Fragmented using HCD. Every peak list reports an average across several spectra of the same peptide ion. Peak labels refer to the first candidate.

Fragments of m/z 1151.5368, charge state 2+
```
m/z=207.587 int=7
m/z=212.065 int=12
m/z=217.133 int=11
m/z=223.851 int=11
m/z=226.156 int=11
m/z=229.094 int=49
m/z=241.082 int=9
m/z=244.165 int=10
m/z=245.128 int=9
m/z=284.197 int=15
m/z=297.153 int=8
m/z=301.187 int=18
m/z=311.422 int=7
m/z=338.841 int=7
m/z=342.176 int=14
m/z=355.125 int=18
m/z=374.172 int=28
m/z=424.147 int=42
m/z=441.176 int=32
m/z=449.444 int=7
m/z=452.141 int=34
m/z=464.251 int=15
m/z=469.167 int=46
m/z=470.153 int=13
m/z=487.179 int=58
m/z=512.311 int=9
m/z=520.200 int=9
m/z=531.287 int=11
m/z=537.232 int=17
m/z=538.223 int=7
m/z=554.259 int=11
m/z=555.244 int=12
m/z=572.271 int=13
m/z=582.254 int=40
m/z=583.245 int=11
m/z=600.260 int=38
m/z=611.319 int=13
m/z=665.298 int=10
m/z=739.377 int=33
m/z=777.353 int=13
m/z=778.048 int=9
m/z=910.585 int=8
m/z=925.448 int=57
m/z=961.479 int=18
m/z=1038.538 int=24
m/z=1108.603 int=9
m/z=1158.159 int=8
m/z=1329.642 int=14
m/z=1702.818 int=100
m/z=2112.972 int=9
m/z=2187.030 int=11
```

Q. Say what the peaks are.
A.
* 244.17 = y(2)
* 301.19 = y(3)
* 464.25 = y(4)
* 611.32 = y(5)
* 739.38 = y(7)
* 925.45 = y(9)
* 1038.54 = y(10)
* 1329.64 = y(12)
* 1702.82 = y(15)
* 487.18 = b(4)
* 600.26 = b(5)
* 226.16 = y(2)-H2O
* 241.08 = b(2)-H2O
* 355.13 = b(3)-H2O
* 469.17 = b(4)-H2O
* 470.15 = b(4)-NH3
* 582.25 = b(5)-H2O
* 583.25 = b(5)-NH3
* 572.27 = a(5)
* 217.13 = internal PF-CO
* 229.09 = internal NN
* 245.13 = internal PF
* 342.18 = internal NNI
* 374.17 = internal PFE
* 537.23 = internal PFEY
* 665.30 = internal PFEYQ

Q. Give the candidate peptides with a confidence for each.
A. EENNIPFEYQLGEGAFYGPK
Confidence: 99%

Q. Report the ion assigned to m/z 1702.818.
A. That peak, m/z 1702.818, is y(15): the last 15 residues (PFEYQLGEGAFYGPK), charge 1+.

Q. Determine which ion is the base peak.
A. The ion y(15) accounts for m/z 1702.818: the last 15 residues (PFEYQLGEGAFYGPK), charge 1+.